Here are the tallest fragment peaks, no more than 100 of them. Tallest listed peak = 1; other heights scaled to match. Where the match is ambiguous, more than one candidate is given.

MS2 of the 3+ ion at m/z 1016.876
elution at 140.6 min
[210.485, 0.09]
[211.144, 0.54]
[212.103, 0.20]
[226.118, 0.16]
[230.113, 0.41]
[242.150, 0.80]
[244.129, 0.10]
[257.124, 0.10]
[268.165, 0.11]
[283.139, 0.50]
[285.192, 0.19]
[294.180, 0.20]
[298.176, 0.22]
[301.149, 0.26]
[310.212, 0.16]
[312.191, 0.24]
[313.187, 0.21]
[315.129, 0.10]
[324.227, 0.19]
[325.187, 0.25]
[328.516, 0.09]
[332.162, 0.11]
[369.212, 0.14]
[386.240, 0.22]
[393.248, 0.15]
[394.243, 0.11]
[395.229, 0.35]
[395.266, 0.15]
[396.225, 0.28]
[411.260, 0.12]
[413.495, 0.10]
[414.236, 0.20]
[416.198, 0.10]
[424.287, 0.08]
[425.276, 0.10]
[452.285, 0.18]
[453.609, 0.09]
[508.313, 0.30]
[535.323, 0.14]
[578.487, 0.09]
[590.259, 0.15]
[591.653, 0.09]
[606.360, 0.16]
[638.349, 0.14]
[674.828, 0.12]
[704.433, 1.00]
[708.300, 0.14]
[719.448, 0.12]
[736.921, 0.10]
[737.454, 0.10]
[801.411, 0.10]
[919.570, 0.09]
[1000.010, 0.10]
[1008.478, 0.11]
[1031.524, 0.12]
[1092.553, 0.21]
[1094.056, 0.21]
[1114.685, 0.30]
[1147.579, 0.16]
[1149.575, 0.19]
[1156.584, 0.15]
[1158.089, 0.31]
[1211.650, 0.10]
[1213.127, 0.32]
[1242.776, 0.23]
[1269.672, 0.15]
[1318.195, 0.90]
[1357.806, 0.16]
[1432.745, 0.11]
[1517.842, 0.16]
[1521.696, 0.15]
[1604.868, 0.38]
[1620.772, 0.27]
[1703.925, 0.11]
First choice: AIGATPLIQGEYMVSC[+57.0215]DKVPTLPVITFK
Match confidence: almost certain
Modified residues: carbamidomethylation on C16
Formula: C139H226N32O40S2
Intensity explained: 66%
Cleavages seen: 18 of 27
Measured neutral mass: 3047.606 Da
Interpreted peaks: 294.180 y(2) +FK | 395.229 y(3) +T | 508.313 y(4) +I | 704.433 y(6) +PV | 1114.685 y(10) | 1242.776 y(11) +K | 1357.806 y(12) +D | 1517.842 y(13) +C[+57.0215] | 1604.868 y(14) +S | 1703.925 y(15) +V | 1092.553 y(19) 2+ | 1156.584 y(20) 2+ +Q | 1213.127 y(21) 2+ +I | 1269.672 y(22) 2+ +L | 1318.195 y(23) 2+ +P | 1432.745 y(26) 2+ +GAT | 242.150 b(3) +AIG | 313.187 b(4) +A | 414.236 b(5) +T | 737.454 b(8) +PLI | 1147.579 y(20)-H2O 2+ | 396.225 b(5)-H2O | 606.360 b(7)-H2O | 719.448 b(8)-H2O | 285.192 a(4) | 386.240 a(5) | 211.144 internal PL | 212.103 internal GAT-H2O | 230.113 internal GAT | 244.129 internal DK | 298.176 internal VPT | 310.212 internal LPV | 312.191 internal TPL | 315.129 internal QGE | 324.227 internal PLI | 411.260 internal VPTL | 425.276 internal TPLI | 452.285 internal PLIQ | 638.349 internal PLIQGE

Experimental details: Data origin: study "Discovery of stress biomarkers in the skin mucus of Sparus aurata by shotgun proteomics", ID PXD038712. The sample under study is from Sparus aurata. The proteins were cleaved with trypsin. Instrument of acquisition: Q Exactive.